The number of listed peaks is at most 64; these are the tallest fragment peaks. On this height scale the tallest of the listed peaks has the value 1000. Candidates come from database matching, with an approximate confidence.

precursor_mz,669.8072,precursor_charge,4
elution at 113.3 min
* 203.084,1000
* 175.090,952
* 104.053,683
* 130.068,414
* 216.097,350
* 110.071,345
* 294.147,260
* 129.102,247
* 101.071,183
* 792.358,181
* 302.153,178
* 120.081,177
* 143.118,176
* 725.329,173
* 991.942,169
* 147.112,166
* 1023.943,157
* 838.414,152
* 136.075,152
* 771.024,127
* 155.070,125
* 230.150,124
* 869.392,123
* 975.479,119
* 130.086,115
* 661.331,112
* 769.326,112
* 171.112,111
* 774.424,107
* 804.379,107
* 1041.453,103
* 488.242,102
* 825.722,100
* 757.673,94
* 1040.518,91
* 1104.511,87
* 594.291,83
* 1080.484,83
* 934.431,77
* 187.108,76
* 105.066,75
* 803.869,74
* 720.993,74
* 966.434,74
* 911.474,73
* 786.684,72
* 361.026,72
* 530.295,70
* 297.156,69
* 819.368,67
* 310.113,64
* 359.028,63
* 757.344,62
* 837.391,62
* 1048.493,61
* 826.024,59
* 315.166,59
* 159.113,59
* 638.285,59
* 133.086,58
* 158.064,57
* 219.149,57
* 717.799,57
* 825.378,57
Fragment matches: y1 +K at 147.112, y2 +M[+15.9949] at 294.147, y5 +NSV at 594.291, y6 +M at 725.329, y7 +L at 838.414, y8 +H at 975.479, y8++ at 488.242, y9 +E at 1104.511, y14++ at 803.869, y15++ +M at 869.392, y17++ +GH at 966.434, y18++ +D at 1023.943, y19++ +I at 1080.484, y21+++ +SQ at 792.358, y22+++ +V at 825.378, b2 +MA at 203.084, b3 +V at 302.153, y1-H2O at 129.102, y1-NH3 at 130.086, y2-CH4SO at 230.150, y5-CH4SO at 530.295, y6-CH4SO at 661.331, y8-CH4SO at 911.474, y9-CH4SO at 1040.518, y15-CH4SO++ at 837.391, y17-CH4SO++ at 934.431, y18-CH4SO++ at 991.942, y19-CH4SO++ at 1048.493, a2 at 175.090, AV-CO internal at 143.118, VS-CO internal at 159.113, AV internal at 171.112, VS internal at 187.108, SQ internal at 216.097, VSQ-H2O internal at 297.156, DGH internal at 310.113, VSQ internal at 315.166, immonium Q at 101.071, immonium M at 104.053, immonium H at 110.071
Interpretation: MAVSQIDGHMSGQMVEHLMNSVM[+15.9949]K [near certain, 99%]
Mass error: -0.0 ppm
Matched intensity: 75%
From protein: A-kinase anchor protein 3 (AKAP3, O75969)
Observed mass: 2675.200 Da
Residues whose order the peaks leave open: M1-A2, S4-Q5, G8-H9, S11-V15, N20-V22

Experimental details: Material from Homo sapiens was analysed. Sample details: material: ejaculated spermatozoa. Digestion: trypsin. Acquired with HCD fragmentation.